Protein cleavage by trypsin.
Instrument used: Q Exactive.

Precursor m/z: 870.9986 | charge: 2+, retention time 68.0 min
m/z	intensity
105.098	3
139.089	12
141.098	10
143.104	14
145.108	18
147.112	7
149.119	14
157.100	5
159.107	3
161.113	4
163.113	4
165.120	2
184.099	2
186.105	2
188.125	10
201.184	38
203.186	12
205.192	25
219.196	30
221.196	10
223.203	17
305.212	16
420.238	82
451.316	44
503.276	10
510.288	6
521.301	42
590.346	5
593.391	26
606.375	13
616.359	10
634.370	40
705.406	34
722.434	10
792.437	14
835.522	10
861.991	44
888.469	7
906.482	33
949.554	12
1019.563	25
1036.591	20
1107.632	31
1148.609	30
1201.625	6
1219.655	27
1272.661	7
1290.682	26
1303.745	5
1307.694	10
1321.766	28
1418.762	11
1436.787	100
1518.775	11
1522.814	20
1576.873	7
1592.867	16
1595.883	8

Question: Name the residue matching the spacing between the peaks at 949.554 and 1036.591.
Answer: The match is serine (S): gap 87.037, residue mass 87.032.

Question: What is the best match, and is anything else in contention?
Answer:
#1 [+304.2054]-DTIASNLEAAK[+304.2054] (prob. 99%)

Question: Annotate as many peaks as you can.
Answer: {"305.212": "whole tag", "420.238": "b1", "451.316": "y1", "503.276": "b2-H2O", "510.288": "y7-NH3++", "593.391": "y3", "606.375": "a3", "616.359": "b3-H2O", "634.370": "b3", "705.406": "b4", "722.434": "y4", "792.437": "b5", "835.522": "y5", "861.991": "precursor-H2O++", "888.469": "b6-H2O", "906.482": "b6", "949.554": "y6", "1019.563": "b7", "1036.591": "y7", "1107.632": "y8", "1148.609": "b8", "1201.625": "b9-H2O", "1219.655": "b9", "1272.661": "b10-H2O", "1290.682": "b10", "1303.745": "y10-H2O", "1321.766": "y10"}

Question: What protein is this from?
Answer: Uncharacterized protein (LLUT_LOCUS31297, A0AAV1Y8P5, Lupinus luteus), residues 439 to 449.

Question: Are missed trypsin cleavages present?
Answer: Count: 0.